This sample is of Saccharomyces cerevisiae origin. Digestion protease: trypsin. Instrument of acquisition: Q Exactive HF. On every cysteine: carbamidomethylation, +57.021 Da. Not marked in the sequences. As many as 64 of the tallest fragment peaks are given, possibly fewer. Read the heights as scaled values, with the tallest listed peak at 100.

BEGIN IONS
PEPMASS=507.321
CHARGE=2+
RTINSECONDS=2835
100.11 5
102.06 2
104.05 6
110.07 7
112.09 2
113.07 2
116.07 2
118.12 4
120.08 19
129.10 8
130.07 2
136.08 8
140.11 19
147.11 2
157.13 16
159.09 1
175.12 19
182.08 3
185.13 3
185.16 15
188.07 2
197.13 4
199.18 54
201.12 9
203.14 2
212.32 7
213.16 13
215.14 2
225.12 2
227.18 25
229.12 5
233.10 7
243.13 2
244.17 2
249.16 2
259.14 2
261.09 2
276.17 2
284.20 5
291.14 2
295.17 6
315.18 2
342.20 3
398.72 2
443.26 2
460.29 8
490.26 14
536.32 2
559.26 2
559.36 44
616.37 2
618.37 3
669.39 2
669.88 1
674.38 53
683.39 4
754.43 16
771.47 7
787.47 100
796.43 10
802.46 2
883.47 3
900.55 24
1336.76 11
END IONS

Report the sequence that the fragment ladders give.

The precursor's neutral mass is 1012.627 Da, given m/z 507.321 and charge 2+.

y-ion ladder, read starting at the C-terminus, from H2O plus a proton (19.018):
y1 175.12: +156.10 = R
y2 276.17: +101.05 = T
y(n) 460.29: +184.12 = perhaps A + L/I (order unknown)
y(n) 559.36: +99.07 = V
y(n) 674.38: +115.02 = D
y(n) 787.47: +113.09 = L/I
y(n) 900.55: +113.08 = L/I
Last y ion to whole peptide (MH+): 113.08 = L/I

Together the steps give LLLDV[184.12 Da]TR, with each open stretch written as its mass. L is written for L/I.

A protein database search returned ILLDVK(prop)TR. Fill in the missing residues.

- K(prop): calculated 184.121, observed 184.12
Calculated mass 1012.628 Da; observed 1012.627 Da.

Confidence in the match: strong, 90%
Peaks accounted for: y6 787.47 | a2 199.18 | y5 674.38 | y4 559.36 | b2 227.18 | y7 900.55 | y1 175.12 | internal LD-CO 201.12 | y3 460.29 | internal LD 229.12 | internal VK(prop) 284.20 | internal LLD 342.20 | y2 276.17 | imm(R-NH3) 112.09 | y2-NH3 259.14 | y3-NH3 443.26